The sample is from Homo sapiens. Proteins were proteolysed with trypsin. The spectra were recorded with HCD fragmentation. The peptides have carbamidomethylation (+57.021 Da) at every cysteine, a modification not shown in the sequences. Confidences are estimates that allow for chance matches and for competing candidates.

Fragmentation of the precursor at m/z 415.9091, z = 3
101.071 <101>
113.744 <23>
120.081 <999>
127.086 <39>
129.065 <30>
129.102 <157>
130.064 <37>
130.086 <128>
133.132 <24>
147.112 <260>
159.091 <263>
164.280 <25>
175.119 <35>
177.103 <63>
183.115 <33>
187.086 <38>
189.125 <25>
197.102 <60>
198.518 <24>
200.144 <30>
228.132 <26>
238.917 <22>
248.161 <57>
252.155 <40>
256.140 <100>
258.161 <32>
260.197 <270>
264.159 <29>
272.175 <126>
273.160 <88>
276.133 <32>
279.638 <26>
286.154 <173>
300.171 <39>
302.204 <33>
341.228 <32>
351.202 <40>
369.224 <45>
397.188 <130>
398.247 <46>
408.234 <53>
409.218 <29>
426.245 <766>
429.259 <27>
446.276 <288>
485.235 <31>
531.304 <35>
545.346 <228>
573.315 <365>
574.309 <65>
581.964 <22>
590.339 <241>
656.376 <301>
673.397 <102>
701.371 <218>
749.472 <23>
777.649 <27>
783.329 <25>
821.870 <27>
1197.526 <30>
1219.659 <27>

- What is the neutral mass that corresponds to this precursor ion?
  The neutral mass is 1244.705 Da, from (m/z − 1.00728) × 3.

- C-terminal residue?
  K, that is, lysine.

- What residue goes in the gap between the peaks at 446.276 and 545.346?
  A difference of 99.070 is observed; it matches valine (V), residue mass 99.068.

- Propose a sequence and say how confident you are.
  (ac)-GRLGFQVWLK
Match probability: 0.99
Next best: nothing close

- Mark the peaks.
  immonium Q 101.071 | immonium F 120.081 | y1-H2O 129.102 | y1-NH3 130.086 | y1 147.112 | immonium W 159.091 | QV internal 228.132 | b2 256.140 | VW-CO internal 258.161 | y2 260.197 | WL-CO internal 272.175 | FQ internal 276.133 | VW internal 286.154 | WL internal 300.171 | a3 341.228 | b3 369.224 | b4-H2O 408.234 | b4-NH3 409.218 | b4 426.245 | y3 446.276 | y4 545.346 | b5 573.315 | y5-NH3 656.376 | y5 673.397 | b6 701.371

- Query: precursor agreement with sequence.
  The computed m/z is 415.9083; the error is therefore +2.0 ppm.

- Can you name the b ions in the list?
  b2, b3, b4, b5 and b6.